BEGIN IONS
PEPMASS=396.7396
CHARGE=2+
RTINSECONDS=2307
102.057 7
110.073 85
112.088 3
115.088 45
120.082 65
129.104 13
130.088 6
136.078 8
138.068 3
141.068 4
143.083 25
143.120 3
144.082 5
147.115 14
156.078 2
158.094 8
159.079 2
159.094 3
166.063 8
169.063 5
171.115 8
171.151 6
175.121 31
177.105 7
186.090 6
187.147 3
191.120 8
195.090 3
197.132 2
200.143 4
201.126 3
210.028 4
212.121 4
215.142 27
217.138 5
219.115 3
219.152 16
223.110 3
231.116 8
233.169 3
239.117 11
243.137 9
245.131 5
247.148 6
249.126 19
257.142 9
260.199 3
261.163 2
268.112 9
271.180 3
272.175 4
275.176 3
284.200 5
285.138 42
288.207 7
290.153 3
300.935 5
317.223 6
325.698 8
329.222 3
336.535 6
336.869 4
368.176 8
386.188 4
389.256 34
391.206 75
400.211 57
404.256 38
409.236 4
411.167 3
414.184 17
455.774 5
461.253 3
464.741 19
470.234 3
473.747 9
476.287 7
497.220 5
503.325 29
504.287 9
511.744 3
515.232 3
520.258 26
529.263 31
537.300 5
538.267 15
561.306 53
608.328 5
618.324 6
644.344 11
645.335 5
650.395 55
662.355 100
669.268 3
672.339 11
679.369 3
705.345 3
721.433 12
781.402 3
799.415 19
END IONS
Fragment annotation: 147.115 is y1 +K, 260.199 is y2 +I, 317.223 is y3 +G, 404.256 is y4 +S, 503.325 is y5 +V, 650.395 is y6 +F, 325.698 is y6++, 721.433 is y7 +A, 143.083 is b2 +AA, 290.153 is b3 +F, 129.104 is y1-H2O, 130.088 is y1-NH3, 115.088 is a2, 120.082 is F immonium
Ranked matches:
- AAFVSGIK (prob. 99%)
Molecular formula: C37H61N9O10 | Calculated monoisotopic mass: 791.4541 Da | Cleavages seen: 7 of 7 | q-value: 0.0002 | Neutral mass: 791.465 Da
Probable second peptide in the scan: IEFHTGDTLR [z=3] - 175.121 is y1, 243.137 is b2, 288.207 is y2, 389.256 is y3, 504.287 is y4, 561.306 is y5, 662.355 is y6, 799.415 is y7

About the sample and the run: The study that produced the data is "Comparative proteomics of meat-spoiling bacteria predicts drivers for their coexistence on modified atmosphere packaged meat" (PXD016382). Cells lysed in 8 M urea by bead beating, reduced (DTT), alkylated (chloroacetamide), trypsin digested, desalted; nanoLC C18 50 min gradient on Q Exactive HF-X, DDA, HCD, positive mode, label-free quantification. The sample: material: bacterial cells; medium: meat simulation medium; time: exponential growth phase. Proteolytic enzyme: trypsin. MS/MS on Q Exactive HF-X, fragmentation by HCD.